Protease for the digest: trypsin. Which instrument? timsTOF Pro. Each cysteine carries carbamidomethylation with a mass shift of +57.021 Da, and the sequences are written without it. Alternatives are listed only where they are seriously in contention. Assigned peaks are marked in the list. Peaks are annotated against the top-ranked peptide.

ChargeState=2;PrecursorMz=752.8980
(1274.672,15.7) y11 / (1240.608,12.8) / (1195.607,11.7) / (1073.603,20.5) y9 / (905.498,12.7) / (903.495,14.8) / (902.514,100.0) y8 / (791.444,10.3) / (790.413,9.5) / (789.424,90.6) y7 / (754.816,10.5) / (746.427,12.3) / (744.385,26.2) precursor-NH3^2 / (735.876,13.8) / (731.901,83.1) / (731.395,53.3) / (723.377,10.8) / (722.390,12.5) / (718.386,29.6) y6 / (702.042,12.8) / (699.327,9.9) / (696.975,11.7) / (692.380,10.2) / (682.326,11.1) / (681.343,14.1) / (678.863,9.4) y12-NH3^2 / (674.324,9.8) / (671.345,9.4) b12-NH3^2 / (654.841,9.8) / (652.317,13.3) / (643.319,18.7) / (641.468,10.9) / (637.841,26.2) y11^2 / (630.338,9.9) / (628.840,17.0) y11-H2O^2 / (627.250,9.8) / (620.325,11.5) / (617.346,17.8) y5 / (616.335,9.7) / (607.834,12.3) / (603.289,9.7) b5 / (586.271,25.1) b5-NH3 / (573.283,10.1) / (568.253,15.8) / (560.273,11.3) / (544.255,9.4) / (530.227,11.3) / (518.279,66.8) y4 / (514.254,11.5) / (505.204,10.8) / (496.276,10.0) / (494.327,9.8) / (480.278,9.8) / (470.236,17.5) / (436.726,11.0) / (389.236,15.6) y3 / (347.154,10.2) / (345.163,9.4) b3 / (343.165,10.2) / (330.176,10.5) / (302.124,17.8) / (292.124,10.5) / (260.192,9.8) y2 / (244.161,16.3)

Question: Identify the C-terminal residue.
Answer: K, that is, lysine.

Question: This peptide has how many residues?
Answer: 13 residues long.

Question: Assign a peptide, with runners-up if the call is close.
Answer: MVNSK[+43.0058]LATVEELK, probability 90%

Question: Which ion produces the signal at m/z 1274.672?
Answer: You are looking at y11 at m/z 1274.672, which corresponds to the last 11 residues (NSKLATVEELK), charge 1+.

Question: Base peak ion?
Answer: m/z 902.514 is labelled y8, which refers to the last 8 residues (LATVEELK), charge 1+.

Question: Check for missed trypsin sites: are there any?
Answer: It has none.

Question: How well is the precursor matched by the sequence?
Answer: theoretical_mz=752.9056; error=-10.1 ppm.